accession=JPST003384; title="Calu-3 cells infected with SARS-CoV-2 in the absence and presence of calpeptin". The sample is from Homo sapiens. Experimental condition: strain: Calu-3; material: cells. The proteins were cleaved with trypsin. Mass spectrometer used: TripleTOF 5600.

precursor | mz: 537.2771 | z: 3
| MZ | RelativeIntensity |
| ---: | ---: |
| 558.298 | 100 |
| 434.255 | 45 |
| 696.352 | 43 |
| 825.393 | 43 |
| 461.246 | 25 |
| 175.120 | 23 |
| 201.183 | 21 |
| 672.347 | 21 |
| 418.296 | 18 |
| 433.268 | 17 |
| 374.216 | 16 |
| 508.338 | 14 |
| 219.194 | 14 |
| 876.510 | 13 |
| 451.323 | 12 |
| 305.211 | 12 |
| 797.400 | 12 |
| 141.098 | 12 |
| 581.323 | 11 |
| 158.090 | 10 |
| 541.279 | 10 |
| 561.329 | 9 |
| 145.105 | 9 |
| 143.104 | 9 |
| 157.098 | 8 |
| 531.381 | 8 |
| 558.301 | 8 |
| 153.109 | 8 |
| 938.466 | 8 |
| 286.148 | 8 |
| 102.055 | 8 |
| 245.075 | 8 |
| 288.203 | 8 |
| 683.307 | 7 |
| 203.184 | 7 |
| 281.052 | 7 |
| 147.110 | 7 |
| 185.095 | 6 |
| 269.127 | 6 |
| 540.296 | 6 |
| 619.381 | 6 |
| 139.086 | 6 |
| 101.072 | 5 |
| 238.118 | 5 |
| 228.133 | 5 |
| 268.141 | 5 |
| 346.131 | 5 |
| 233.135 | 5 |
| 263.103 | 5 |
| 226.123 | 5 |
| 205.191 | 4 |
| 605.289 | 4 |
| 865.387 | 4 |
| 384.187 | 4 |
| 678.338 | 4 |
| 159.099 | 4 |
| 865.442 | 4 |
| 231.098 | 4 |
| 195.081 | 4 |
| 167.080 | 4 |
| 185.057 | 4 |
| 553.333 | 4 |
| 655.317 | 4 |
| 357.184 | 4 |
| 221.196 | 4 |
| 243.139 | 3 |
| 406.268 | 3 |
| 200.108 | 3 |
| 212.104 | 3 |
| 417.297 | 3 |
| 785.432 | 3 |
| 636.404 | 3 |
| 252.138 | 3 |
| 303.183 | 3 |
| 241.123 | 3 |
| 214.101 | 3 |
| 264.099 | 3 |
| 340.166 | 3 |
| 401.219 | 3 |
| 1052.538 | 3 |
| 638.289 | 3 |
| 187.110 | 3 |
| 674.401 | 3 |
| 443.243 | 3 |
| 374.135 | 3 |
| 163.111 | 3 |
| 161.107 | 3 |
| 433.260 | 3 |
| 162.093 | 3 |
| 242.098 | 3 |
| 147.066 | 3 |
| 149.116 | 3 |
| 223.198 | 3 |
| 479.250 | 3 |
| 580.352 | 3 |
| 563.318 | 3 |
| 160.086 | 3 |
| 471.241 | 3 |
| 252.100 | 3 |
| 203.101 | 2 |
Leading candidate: (+304.21)-EFDELNPSAQR (0.99)
Elemental formula: C62[13C]7H108N19[15N]O24
Calculated monoisotopic mass: 1608.8051 Da
Explained intensity: 54%
Organism: Homo sapiens
Observed mass: 1608.809 Da
Order not shown by the fragments: none
Peak labels:
101.072 → immonium Q
102.055 → immonium E
158.090 → y1-NH3
175.120 → y1
212.104 → NP internal
228.133 → LN internal
263.103 → FD internal
286.148 → y2-NH3
303.183 → y2
305.211 → whole tag
357.184 → y3-NH3
374.216 → y3
384.187 → PSAQ internal
406.268 → a1
434.255 → b1
443.243 → y4-H2O
461.246 → y4
540.296 → y5-H2O
541.279 → y5-NH3
553.333 → a2
558.298 → y5
563.318 → b2-H2O
581.323 → b2
655.317 → y6-NH3
672.347 → y6
678.338 → b3-H2O
696.352 → b3
785.432 → y7
797.400 → a4
825.393 → b4
938.466 → b5
1052.538 → b6